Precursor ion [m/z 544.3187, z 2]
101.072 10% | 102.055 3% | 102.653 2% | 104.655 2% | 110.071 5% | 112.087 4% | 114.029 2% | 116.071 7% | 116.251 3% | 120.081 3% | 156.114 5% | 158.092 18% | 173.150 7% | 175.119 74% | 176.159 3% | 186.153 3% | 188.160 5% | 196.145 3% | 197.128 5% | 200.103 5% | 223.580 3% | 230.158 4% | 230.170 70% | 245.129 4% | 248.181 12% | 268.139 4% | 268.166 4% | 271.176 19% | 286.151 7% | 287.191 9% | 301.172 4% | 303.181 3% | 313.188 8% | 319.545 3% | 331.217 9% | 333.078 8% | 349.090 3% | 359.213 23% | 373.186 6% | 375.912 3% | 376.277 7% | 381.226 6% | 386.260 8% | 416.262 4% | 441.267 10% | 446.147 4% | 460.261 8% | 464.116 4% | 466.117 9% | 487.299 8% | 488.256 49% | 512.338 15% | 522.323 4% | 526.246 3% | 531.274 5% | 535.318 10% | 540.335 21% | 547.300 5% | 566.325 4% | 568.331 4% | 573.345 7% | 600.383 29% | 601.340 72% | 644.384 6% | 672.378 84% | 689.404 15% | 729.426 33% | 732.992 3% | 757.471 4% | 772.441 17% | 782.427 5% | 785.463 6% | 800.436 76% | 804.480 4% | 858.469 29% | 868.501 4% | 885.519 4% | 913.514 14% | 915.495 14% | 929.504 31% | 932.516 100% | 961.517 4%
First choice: [+229.1629]-EELAQIR (low, 50%); or [+229.1629]-EEIAQLR (low, 50%)
The I/L forms fit the peaks equally well.
Precursor neutral mass: 1086.623 Da
Assignments for the leading candidate: 101.072 [imm. Q]; 102.055 [imm. E]; 112.087 [imm. R-NH3]; 158.092 [y1-NH3]; 175.119 [y1]; 200.103 [AQ internal]; 230.170 [intact tag]; 271.176 [y2-NH3]; 313.188 [LAQ internal]; 331.217 [a1]; 359.213 [b1]; 416.262 [y3]; 460.261 [a2]; 487.299 [y4]; 488.256 [b2]; 535.318 [precursor-H2O++]; 573.345 [a3]; 600.383 [y5]; 601.340 [b3]; 644.384 [a4]; 672.378 [b4]; 729.426 [y6]; 772.441 [a5]; 782.427 [b5-H2O]; 800.436 [b5]; 885.519 [a6]; 913.514 [b6]

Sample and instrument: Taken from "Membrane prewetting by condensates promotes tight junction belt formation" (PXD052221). Derived from Canis lupus familiaris. Recorded for this sample: strain: MDCK-II. Protease for the digest: trypsin. Mass spectrometer used: Orbitrap Fusion Lumos.